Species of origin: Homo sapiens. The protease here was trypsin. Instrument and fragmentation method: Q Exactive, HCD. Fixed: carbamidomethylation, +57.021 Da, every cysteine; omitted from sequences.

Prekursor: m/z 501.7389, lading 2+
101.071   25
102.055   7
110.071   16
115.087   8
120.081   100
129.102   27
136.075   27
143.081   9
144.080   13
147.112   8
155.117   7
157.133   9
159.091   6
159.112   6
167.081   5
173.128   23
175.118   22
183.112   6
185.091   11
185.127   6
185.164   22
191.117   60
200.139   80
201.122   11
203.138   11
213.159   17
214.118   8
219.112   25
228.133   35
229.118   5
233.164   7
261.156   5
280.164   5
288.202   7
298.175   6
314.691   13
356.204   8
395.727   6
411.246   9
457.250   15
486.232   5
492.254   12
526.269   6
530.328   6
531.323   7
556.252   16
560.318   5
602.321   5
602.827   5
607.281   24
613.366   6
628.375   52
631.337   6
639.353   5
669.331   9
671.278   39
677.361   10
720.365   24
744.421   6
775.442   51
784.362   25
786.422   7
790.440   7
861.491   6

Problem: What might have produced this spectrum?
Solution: AFIDFM[+15.9949]SR
Estimated confidence: firm

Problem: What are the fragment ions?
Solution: 175.118 = y1 +R, 556.252 = y4 +FM[+15.9949]S, 671.278 = y5 +D, 784.362 = y6 +I, 219.112 = b2 +AF, 492.254 = y4-CH4SO, 607.281 = y5-CH4SO, 720.365 = y6-CH4SO, 191.117 = a2, 120.081 = Imm-F

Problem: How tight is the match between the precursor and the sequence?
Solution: Calc. m/z 501.7393, error -0.8 ppm.